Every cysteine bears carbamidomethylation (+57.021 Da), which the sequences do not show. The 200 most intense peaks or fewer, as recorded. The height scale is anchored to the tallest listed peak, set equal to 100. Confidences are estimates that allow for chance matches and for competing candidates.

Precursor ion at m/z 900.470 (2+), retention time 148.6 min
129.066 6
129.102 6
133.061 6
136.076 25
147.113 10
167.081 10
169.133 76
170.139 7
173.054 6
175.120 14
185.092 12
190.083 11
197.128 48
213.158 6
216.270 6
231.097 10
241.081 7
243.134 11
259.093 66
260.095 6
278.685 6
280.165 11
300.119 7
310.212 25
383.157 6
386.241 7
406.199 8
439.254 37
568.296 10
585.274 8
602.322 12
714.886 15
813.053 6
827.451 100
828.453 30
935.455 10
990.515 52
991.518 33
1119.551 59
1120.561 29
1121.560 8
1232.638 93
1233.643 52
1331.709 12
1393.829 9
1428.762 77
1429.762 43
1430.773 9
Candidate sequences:
  EEIPVLEYPLQQWR [0.99]
Formula: C84H126N20O24; Bond coverage: 8 of 13; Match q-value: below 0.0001; From protein: Peroxisomal acyl-coenzyme A oxidase 3 (Acox3, Q9EPL9); Stretches of unproven order: P9-W13
Peak assignments: 136.076 -> immonium Y | 169.133 -> internal PV-CO | 175.120 -> y1 | 197.128 -> internal PV | 213.158 -> internal VL | 231.097 -> a2 | 241.081 -> b2-H2O | 243.134 -> internal EI | 259.093 -> b2 | 260.095 -> b2 13C | 310.212 -> internal IPV | 406.199 -> internal LEY | 439.254 -> internal EIPV | 568.296 -> b5 | 602.322 -> internal PVLEY | 714.886 -> y11²⁺ | 827.451 -> y6 | 828.453 -> y6 13C | 990.515 -> y7 | 991.518 -> y7 13C | 1119.551 -> y8 | 1120.561 -> y8 13C | 1121.560 -> y8 13C2 | 1232.638 -> y9 | 1233.643 -> y9 13C | 1331.709 -> y10 | 1428.762 -> y11 | 1429.762 -> y11 13C | 1430.773 -> y11 13C2

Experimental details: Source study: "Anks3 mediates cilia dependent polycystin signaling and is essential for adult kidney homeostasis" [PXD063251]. The material is from Mus musculus. Conditions of this sample: strain: Pkd1 flox/flox; Pax8rtTA; TetOCre; material: primary kidney cell culture; extract: anti-Anks3 immunoprecipitate, 75 kDa gel band. The protease used was trypsin. MS used: Q Exactive Plus.